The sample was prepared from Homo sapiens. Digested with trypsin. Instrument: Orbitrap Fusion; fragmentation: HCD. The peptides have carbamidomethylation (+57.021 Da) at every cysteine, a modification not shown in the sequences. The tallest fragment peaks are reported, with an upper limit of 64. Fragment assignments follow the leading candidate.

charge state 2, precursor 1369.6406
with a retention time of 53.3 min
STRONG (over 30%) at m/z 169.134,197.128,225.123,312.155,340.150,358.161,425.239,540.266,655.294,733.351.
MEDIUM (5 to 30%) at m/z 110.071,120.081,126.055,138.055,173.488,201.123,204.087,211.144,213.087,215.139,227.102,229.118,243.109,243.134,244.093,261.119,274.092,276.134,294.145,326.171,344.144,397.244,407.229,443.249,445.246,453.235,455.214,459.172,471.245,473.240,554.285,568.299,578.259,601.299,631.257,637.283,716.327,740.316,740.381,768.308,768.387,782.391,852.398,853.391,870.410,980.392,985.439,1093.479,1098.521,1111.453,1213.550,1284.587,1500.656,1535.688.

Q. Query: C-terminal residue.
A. N, that is, asparagine.

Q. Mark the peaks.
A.
y2 +QN 261.119
y6 733.351
y7 +H 870.410
y8 +D 985.439
y9 +L 1098.521
y10 +D 1213.550
y11 +A 1284.587
y13 +SE 1500.656
b2 +EL 243.134
b3 +D 358.161
b4 +L 471.245
b5 +P 568.299
b7 +VD 782.391
y2-H2O 243.109
y2-NH3 244.093
y6-NH3 716.327
y7-H2O 852.398
y7-NH3 853.391
b2-H2O 225.123
b3-H2O 340.150
b4-H2O 453.235
a2 215.139
a4 443.249
int(PV-CO) 169.134
int(PV) 197.128
int(IS) 201.123
int(LP) 211.144
int(PD) 213.087
int(LD) 229.118
int(FQ) 276.134
int(PVD) 312.155
int(DLP) 326.171
int(DLD) 344.144
int(DLPV) 425.239
int(DLDD) 459.172
int(PDLF) 473.240
int(PVDLD) 540.266
int(PDLFQ) 601.299
int(PVDLDD) 655.294
imm. H 110.071
imm. F 120.081

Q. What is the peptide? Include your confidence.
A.
1. ELDLPVDLDDISEADLDHPDLFQN (prob. 99%)

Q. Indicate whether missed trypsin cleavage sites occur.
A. None.

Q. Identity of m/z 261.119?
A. At m/z 261.119 the ion is y2, which denotes the last 2 residues (QN), charge 1+.

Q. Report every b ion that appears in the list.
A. b2, b3, b4, b5 and b7.

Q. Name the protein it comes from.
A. Secretogranin-2 (SCG2, P13521), residues 384 to 407.